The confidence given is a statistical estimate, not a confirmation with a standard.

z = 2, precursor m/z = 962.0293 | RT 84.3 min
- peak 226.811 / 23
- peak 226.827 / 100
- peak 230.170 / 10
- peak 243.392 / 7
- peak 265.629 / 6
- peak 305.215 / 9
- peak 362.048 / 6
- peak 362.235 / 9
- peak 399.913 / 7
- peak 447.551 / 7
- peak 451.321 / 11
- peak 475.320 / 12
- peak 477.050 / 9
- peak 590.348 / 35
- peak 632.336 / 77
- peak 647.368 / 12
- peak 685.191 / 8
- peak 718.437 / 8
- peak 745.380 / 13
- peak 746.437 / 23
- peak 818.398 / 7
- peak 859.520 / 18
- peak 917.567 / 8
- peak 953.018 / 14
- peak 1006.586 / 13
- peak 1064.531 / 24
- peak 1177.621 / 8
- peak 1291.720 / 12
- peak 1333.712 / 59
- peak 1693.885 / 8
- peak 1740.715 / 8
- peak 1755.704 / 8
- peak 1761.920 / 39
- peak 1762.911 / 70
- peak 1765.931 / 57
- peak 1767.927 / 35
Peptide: (tmtpro)-GLDGVIFVADSQIER, probability 99%
Modified residues: a TMTpro tag on the N-terminus | Mass error: +0.3 ppm | Explained intensity: 44% | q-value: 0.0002 | Precursor neutral mass: 1922.044 Da
Ions assigned: 632.336 [y5], 818.398 [y7], 1064.531 [y9], 1177.621 [y10], 1333.712 [y12], 362.235 [b1], 475.320 [b2], 590.348 [b3], 647.368 [b4], 746.437 [b5], 859.520 [b6], 1006.586 [b7], 1291.720 [b10], 718.437 [a5], 953.018 [precursor-H2O²⁺], 305.215 [cleaved tag]

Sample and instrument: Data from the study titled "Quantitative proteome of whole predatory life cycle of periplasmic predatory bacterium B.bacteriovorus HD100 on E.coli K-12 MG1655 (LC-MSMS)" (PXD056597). Derived from Bdellovibrio bacteriovorus HD100. Conditions of this sample: strain: HD100 and K-12 MG1655; material: cell pellet; genotype: wild type; medium: Ca/HEPES buffer. Digestion protease: trypsin. Acquisition was done on Orbitrap Fusion Lumos.